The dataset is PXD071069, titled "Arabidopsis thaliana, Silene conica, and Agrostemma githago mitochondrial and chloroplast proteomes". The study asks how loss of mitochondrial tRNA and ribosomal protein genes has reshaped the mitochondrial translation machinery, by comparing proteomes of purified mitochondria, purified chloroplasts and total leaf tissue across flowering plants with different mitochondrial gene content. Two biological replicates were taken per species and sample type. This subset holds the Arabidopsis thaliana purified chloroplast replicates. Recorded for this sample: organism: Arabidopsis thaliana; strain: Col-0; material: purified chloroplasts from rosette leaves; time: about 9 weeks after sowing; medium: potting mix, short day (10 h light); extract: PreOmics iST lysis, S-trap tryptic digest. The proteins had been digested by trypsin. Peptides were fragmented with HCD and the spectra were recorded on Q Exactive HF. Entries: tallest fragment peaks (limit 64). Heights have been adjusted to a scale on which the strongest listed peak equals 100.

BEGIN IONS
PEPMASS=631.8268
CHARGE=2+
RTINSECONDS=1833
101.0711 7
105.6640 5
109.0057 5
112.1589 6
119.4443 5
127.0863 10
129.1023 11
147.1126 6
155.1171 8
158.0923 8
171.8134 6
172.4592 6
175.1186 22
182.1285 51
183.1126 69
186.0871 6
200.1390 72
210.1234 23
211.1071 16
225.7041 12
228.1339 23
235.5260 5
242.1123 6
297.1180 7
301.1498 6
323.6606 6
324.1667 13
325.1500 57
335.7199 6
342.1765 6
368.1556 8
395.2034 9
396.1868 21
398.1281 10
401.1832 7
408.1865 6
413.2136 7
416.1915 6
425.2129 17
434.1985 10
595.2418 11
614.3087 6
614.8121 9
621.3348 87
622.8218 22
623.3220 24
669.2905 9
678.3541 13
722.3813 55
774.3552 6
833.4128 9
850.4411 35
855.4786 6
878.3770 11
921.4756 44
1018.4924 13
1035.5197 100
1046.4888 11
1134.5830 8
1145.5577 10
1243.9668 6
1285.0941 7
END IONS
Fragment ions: a1 = 101.0711, y1-NH3 = 158.0923, y1 = 175.1186, int NA = 186.0871, a2 = 200.1390, b2-H2O = 210.1234, b2-NH3 = 211.1071, b2 = 228.1339, int AQT = 301.1498, b3-H2O = 324.1667, b3-NH3 = 325.1500, b3 = 342.1765, b4-H2O = 395.2034, b4-NH3 = 396.1868, y3-NH3 = 408.1865, b4 = 413.2136, y3 = 425.2129, y5 = 621.3348, parent-H2O++ = 622.8218, parent-H2O++ isotope = 623.3220, y6 = 722.3813, y7-NH3 = 833.4128, y7 = 850.4411, y8 = 921.4756, y9-NH3 = 1018.4924, y9 = 1035.5197, y10 = 1134.5830
Rank 1: QVNAQTPVSYR
Posterior probability: 0.99
Not ruled out: none in contention
Mods: none
Matched intensity: 66%
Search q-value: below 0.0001
Precursor neutral mass: 1261.639 Da
Stretches of unproven order: P7-V8, S9-Y10